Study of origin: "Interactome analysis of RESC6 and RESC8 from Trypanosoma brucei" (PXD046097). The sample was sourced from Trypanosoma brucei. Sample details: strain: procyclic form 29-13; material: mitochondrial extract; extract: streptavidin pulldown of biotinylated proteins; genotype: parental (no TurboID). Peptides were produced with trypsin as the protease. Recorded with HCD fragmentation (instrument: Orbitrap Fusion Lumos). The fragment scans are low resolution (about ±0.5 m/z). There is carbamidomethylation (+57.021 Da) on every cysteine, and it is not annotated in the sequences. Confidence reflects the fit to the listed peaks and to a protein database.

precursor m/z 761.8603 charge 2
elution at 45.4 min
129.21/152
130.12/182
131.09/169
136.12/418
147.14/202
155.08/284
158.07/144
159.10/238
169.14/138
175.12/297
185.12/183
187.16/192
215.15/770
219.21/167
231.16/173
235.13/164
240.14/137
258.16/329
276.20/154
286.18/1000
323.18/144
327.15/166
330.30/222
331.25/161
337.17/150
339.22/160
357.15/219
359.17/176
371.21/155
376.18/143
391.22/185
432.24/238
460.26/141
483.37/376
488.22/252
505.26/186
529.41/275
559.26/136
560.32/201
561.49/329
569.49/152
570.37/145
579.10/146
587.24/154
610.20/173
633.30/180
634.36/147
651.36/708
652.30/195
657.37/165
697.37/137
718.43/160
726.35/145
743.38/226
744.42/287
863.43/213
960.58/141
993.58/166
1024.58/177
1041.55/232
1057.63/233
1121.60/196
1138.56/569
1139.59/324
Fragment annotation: 129.21 -> y1-H2O | 130.12 -> y1-NH3 | 136.12 -> immonium Y | 147.14 -> y1 | 187.16 -> a2 | 215.15 -> b2 | 258.16 -> a3 | 276.20 -> y2 | 286.18 -> b3 | 391.22 -> y3 | 633.30 -> y5-H2O | 651.36 -> y5 | 652.30 -> y5 M+1 | 743.38 -> b8 | 1041.55 -> y9 | 1138.56 -> y10 | 1139.59 -> y10 M+1
Putative peptide: VDAVPGGFEPYDEK
Conf.: high
Not ruled out: none close
Mods: none
Monoisotopic mass: 1521.6987 Da
Error: +4.8 ppm
Bonds covered: 9 of 13
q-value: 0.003
Precursor neutral mass: 1521.706 Da
Order not fixed by the main ion series: V1-D2, G6-F8, P10-Y11